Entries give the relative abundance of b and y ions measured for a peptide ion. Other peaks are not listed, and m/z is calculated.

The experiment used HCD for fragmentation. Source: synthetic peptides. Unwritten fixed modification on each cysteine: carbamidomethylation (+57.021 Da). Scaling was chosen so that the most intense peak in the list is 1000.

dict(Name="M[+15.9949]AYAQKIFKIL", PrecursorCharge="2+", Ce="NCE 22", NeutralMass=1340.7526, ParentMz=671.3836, peaks=[
    (219.08, 110, "b2"),
    (245.19, 110, "y2"),
    (373.28, 60, "y3"),
    (382.14, 110, "b3"),
    (453.18, 50, "b4"),
    (520.35, 50, "y4"),
    (549.29, 270, "b9^2"),
    (562.35, 50, "y9^2"),
    (581.24, 40, "b5"),
    (605.84, 1000, "b10^2"),
    (633.43, 20, "y5"),
    (709.33, 30, "b6"),
    (761.53, 30, "y6"),
    (822.42, 100, "b7"),
    (889.59, 30, "y7"),
    (960.62, 60, "y8"),
    (969.49, 130, "b8"),
    (1097.58, 70, "b9"),
    (1123.69, 50, "y9")
])

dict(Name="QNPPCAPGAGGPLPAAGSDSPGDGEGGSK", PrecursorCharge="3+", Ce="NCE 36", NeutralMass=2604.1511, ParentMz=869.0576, peaks=[
    (147.11, 90, "y1"),
    (243.11, 160, "b2"),
    (340.16, 170, "b3"),
    (348.19, 340, "y4"),
    (402.18, 60, "y9^2"),
    (437.21, 80, "b4"),
    (534.25, 460, "y6"),
    (649.28, 60, "y7"),
    (668.28, 410, "b6"),
    (694.80, 90, "y16^2"),
    (706.30, 210, "y8"),
    (765.33, 360, "b7"),
    (803.35, 1000, "y9"),
    (822.36, 80, "b8"),
    (890.39, 510, "y10"),
    (893.39, 90, "b9"),
    (1005.41, 150, "y11"),
    (1007.44, 560, "b11"),
    (1092.44, 100, "y12"),
    (1149.47, 360, "y13"),
    (1217.57, 90, "b13"),
    (1220.50, 290, "y14"),
    (1388.59, 410, "y16")
])

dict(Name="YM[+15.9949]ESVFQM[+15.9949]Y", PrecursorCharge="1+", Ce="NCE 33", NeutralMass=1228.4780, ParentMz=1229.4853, peaks=[
    (182.08, 130, "y1"),
    (311.11, 890, "b2"),
    (329.12, 1000, "y2"),
    (440.15, 850, "b3"),
    (457.18, 260, "y3"),
    (527.18, 410, "b4"),
    (604.24, 270, "y4"),
    (626.25, 210, "b5"),
    (703.31, 40, "y5"),
    (773.32, 100, "b6"),
    (790.34, 50, "y6"),
    (901.38, 90, "b7"),
    (1048.41, 30, "b8")
])